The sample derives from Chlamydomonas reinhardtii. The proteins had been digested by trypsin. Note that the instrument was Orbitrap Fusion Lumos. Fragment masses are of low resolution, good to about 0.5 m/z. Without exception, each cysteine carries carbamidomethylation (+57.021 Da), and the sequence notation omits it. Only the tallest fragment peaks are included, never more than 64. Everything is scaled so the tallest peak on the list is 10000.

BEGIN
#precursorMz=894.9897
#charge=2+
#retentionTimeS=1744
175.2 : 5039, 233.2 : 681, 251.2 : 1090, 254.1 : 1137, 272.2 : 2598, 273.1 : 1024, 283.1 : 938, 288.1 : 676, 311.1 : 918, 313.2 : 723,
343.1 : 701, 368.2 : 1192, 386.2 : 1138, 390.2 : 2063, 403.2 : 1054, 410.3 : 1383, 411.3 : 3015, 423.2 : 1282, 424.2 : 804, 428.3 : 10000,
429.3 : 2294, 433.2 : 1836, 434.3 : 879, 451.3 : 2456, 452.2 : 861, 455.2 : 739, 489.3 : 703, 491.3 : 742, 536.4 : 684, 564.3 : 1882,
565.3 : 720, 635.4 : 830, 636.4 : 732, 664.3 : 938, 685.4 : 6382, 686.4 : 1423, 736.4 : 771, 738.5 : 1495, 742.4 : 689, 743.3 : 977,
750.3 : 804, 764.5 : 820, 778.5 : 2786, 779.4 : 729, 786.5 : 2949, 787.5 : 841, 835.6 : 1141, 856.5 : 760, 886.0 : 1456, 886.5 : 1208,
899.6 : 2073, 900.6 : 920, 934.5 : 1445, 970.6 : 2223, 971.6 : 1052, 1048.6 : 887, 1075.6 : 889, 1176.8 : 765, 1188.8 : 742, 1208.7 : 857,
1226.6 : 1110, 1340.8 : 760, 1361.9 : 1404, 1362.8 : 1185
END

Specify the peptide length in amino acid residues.
17 amino acid residues.

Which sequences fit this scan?
EALHLAEGLAGLADPRR
Probability correct: 99%

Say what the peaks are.
- 175.2: y1
- 313.2: y2-H2O
- 410.3: y3-H2O
- 411.3: b8^2+ or y3-NH3
- 423.2: a4
- 428.3: y3
- 429.3: y3 isotope
- 433.2: b4-H2O
- 451.3: b4
- 452.2: b4 isotope
- 536.4: a5
- 564.3: b5
- 565.3: b5 isotope
- 635.4: b6
- 736.4: a7
- 738.5: y14^2+
- 764.5: b7
- 886.0: precursor-H2O^2+
- 934.5: b9
- 1208.7: y12-NH3
- 1361.9: b14
- 1362.8: b14 isotope

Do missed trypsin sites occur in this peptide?
1 missed, following R16.

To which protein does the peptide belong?
Uncharacterized protein (CHLRE_01g001100v5, A0A2K3E4N7), residues 399 to 415.